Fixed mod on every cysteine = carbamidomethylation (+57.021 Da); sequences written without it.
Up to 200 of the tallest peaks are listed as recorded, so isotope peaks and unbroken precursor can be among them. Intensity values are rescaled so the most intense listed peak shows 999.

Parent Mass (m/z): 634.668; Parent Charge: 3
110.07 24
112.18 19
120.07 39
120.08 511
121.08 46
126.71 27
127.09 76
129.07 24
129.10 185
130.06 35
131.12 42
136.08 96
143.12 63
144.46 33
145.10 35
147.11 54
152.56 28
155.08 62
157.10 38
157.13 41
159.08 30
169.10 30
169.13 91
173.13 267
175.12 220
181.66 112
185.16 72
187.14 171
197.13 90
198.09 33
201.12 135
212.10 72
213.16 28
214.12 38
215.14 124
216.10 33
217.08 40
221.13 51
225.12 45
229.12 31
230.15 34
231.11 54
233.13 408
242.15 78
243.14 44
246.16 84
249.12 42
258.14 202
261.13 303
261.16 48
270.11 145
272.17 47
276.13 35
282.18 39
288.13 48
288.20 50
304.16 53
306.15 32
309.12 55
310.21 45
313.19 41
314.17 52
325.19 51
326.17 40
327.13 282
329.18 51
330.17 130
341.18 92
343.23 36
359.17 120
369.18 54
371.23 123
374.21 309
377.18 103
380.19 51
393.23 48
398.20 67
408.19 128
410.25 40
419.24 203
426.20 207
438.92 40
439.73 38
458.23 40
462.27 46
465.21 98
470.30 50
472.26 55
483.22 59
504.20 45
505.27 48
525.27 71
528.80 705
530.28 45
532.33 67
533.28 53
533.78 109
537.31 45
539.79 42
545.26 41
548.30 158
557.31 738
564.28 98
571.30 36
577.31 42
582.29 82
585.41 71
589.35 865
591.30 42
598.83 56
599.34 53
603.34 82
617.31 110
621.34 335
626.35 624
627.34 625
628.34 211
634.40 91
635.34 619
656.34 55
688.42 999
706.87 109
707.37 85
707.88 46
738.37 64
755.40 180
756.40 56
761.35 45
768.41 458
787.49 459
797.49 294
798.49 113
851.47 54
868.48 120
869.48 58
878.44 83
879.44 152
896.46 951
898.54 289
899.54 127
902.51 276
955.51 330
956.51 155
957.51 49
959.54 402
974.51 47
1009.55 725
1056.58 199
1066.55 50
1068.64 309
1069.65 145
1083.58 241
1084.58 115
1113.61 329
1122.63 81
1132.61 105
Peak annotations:
175.12: y1 +R
246.16: y2 +A
393.23: y3 +F
530.28: y4 +H
627.34: y5 +P
314.17: y5^2
755.40: y6 +Q
868.48: y7 +L
955.51: y8 +S
1083.58: y9 +Q
598.83: y10^2 +I
656.34: y11^2 +D
706.87: y12^2 +T
129.07: b2 +AG
276.13: b3 +F
377.18: b4 +T
738.37: y6-NH3
851.47: y7-NH3
1066.55: y9-NH3
533.28: y9-H2O^2
533.78: y9-NH3^2
878.44: y15-H2O^2
359.17: b4-H2O
472.26: b5-H2O
110.07: H immonium
120.08: F immonium
121.08: F immonium M+1
599.34: y10^2 M+1
628.34: y5 M+1
707.37: y12^2 M+1
756.40: y6 M+1
869.48: y7 M+1
956.51: y8 M+1
957.51: y8 M+2
1084.58: y9 M+1
Top hit: AGFTITDIQSLQPHFAR
P(correct): 99%
Share of listed intensity explained: 19% | Cleavages seen: 15 of 16 | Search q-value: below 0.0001 | From protein: Methoxy mycolic acid synthase MmaA3 (mmaA3, P0CH91) | Location: 224-240 | Taxon: Mycobacterium tuberculosis | Order not shown by the fragments: A1-G2
Looks chimeric with: GVGPGDVVGIMLR [z=2] - b2 157.10, b3 214.12, y2 288.20, y3 419.24, b6 483.22, y4 532.33, b7 582.29, y5 589.35, y6 688.42, y7 787.49, y8 902.51, y9 959.54, y10 1056.58, y11 1113.61

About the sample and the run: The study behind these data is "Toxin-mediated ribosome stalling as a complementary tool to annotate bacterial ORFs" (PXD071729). The sample was sourced from Mycobacterium tuberculosis H37Rv. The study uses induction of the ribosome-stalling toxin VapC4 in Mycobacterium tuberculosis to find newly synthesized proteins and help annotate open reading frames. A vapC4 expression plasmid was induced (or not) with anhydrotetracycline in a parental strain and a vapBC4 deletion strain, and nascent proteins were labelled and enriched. The protease here was trypsin. These spectra were measured on Orbitrap Eclipse.